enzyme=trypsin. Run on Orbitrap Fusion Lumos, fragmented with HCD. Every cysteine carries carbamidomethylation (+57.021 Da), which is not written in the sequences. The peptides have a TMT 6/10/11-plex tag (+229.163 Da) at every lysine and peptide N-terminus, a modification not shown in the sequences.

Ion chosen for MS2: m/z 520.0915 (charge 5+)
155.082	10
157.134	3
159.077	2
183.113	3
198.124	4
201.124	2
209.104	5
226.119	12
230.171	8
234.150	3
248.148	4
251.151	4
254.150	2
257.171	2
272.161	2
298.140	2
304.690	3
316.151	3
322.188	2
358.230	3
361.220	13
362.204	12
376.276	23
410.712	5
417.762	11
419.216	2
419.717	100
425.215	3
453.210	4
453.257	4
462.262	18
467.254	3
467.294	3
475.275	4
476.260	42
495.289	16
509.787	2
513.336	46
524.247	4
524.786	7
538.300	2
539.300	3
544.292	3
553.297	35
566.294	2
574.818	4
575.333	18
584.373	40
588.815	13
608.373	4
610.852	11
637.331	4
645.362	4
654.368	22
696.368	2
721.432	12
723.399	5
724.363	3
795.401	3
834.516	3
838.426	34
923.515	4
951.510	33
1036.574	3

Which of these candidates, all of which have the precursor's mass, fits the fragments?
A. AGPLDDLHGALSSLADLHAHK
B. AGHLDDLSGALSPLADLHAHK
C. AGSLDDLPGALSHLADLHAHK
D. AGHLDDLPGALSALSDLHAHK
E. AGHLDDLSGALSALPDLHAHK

D. Matching the b and y ions to the spectrum gives 16 for A, 20 for B, 11 for C, 28 for D and 20 for E.

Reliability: very high
Matched peaks: 155.082: internal-PG, 159.077: internal-SA, 183.113: internal-LS-H2O, 201.124: internal-LS, 209.104: internal-HA, 226.119: internal-PGA, 230.171: cleaved tag, 248.148: b3++, 251.151: internal-HL, 254.150: internal-ALS-H2O, 257.171: y2++, 272.161: internal-ALS, 298.140: internal-LSD-H2O, 304.690: b4++, 316.151: internal-LSD, 322.188: internal-LHA, 358.230: b2, 361.220: y4++, 362.204: b5++, 376.276: y1, 410.712: b6-H2O++, 417.762: y5++, 419.717: b6++, 453.210: internal-SDLH, 467.254: b7-H2O++, 467.294: a3, 475.275: y6++, 476.260: b7++, 495.289: b3, 509.787: y7-H2O++, 513.336: y2, 524.786: b8++, 544.292: b9-H2O++, 553.297: b9++, 575.333: y8++, 584.373: y3, 588.815: b10++, 608.373: b4, 610.852: y9++, 645.362: b11++, 654.368: y10++, 721.432: y4, 723.399: b5, 834.516: y5, 838.426: b6, 923.515: a7, 951.510: b7, 1036.574: y7